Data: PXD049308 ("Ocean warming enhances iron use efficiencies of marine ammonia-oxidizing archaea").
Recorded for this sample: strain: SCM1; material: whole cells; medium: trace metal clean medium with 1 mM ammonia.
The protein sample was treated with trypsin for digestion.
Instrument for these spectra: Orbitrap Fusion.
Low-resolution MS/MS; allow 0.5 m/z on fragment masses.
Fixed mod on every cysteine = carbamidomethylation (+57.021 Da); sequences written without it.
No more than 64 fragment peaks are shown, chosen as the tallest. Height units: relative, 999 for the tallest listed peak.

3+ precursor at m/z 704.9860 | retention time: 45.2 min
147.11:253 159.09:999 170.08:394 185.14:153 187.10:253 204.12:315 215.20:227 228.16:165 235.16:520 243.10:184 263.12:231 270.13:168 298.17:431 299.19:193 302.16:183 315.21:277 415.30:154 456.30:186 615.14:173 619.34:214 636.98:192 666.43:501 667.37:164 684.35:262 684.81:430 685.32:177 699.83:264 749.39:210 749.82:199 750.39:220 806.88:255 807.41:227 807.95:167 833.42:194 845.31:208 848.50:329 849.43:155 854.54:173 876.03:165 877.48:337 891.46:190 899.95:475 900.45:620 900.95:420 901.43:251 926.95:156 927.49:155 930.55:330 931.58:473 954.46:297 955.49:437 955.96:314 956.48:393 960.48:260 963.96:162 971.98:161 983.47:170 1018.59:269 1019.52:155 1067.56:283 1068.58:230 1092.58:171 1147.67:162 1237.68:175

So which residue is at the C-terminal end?
K = lysine.

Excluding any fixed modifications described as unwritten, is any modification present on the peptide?
No reportable modification.

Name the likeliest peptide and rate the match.
1. WQWDMEGLLCKPCFDK, 0.99

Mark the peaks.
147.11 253 y1
159.09 999 imm(W)
170.08 394 unassigned
185.14 153 unassigned
187.10 253 unassigned
204.12 315 unassigned
215.20 227 unassigned
228.16 165 unassigned
235.16 520 unassigned
243.10 184 unassigned
263.12 231 unassigned
270.13 168 unassigned
298.17 431 b2-17
299.19 193 unassigned
302.16 183 unassigned
315.21 277 b2
415.30 154 unassigned
456.30 186 unassigned
615.14 173 unassigned
619.34 214 y10^2+
636.98 192 unassigned
666.43 501 y5
667.37 164 y5 isotope
684.35 262 unassigned
684.81 430 unassigned
685.32 177 unassigned
699.83 264 unassigned
749.39 210 y12^2+
749.82 199 unassigned
750.39 220 unassigned
806.88 255 y13^2+
807.41 227 unassigned
807.95 167 unassigned
833.42 194 unassigned
845.31 208 unassigned
848.50 329 unassigned
849.43 155 unassigned
854.54 173 unassigned
876.03 165 unassigned
877.48 337 unassigned
891.46 190 unassigned
899.95 475 y14^2+
900.45 620 unassigned
900.95 420 unassigned
901.43 251 unassigned
926.95 156 unassigned
927.49 155 unassigned
930.55 330 unassigned
931.58 473 unassigned
954.46 297 y7
955.49 437 unassigned
955.96 314 unassigned
956.48 393 unassigned
960.48 260 unassigned
963.96 162 y15^2+
971.98 161 unassigned
983.47 170 unassigned
1018.59 269 unassigned
1019.52 155 unassigned
1067.56 283 y8
1068.58 230 y8 isotope
1092.58 171 unassigned
1147.67 162 unassigned
1237.68 175 y10